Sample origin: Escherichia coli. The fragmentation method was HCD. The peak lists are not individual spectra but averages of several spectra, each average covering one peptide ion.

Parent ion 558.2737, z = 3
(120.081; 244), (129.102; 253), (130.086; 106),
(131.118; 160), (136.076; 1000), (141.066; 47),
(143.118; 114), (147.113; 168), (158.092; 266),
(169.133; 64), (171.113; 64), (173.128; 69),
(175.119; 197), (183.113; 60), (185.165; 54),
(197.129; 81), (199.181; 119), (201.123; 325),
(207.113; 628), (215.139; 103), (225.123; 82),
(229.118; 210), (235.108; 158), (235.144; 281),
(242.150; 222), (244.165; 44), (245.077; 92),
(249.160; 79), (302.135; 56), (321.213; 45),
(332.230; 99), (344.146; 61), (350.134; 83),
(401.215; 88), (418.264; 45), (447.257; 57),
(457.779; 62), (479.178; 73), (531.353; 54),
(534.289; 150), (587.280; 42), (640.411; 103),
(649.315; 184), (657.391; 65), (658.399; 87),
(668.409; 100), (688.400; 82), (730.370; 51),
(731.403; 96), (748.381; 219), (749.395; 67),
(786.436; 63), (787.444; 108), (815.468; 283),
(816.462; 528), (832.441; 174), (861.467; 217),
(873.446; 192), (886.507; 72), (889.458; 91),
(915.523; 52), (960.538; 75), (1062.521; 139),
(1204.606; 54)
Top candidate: AYSFDEVIVDSN[+0.9840]GKK, probability 99%
Modifications: deamidation on N12 | Calculated mass: 1671.7992 Da | Bonds covered: 10 of 14 | Source protein: Uncharacterized protein YdjY (ydjY, P76220) | Protein positions: 140-154
Peak assignments:
120.081	imm(F)
129.102	y1-H2O
130.086	y1-NH3
136.076	imm(Y)
147.113	y1
207.113	a2
235.108	b2
302.135	int VDS
332.230	y3
344.146	int DEV
350.134	int SFD
447.257	y4
479.178	int SFDE
534.289	y5
649.315	y6
730.370	y7-H2O
748.381	y7
749.395	y7+i
861.467	y8
960.538	y9
1204.606	y11